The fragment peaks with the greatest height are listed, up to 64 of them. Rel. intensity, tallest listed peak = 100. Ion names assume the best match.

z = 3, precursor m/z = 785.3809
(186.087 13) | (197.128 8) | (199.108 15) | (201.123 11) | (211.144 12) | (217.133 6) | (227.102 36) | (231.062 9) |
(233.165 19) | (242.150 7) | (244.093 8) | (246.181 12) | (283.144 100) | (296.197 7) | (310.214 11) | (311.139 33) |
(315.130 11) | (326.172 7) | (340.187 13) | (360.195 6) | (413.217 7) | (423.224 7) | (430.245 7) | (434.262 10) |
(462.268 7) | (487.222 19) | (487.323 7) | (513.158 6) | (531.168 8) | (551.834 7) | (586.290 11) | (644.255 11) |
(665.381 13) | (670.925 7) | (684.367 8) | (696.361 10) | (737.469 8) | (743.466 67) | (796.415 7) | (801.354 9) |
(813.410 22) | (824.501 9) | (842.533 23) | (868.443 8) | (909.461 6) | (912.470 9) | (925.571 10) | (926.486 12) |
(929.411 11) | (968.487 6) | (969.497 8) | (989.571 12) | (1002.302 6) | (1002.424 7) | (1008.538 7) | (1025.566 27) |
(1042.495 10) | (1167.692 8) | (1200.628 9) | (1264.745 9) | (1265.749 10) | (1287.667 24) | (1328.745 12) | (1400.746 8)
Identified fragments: y2 +VK = 246.181 | y4 +QI = 487.323 | y6 +HI = 737.469 | y7 +S = 824.501 | y10 +NDF = 1200.628 | y11 +S = 1287.667 | y12 +L = 1400.746 | b2 +YF = 311.139 | a2 = 283.144
Best candidate: YFLDDDGQLSNDFSHIQIVK
Probability: 90%
Also possible: none
Modifications: none | Elemental formula: C106H156N26O35 | Calculated mass: 2353.1226 Da | Bond coverage: 8 of 19 | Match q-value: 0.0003 | Protein's organism: Chlorobaculum tepidum | Measured neutral mass: 2353.121 Da | Residues the ladder does not order: Y1-F2, L3-Q8, N11-F13, H15-I16, Q17-I18, V19-K20

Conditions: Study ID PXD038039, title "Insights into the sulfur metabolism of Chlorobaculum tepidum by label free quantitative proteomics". Organism: Chlorobaculum tepidum TLS. Sample details: material: whole cell lysate; time: 40 hours post incubation. Enzyme: trypsin. Acquired with HCD fragmentation.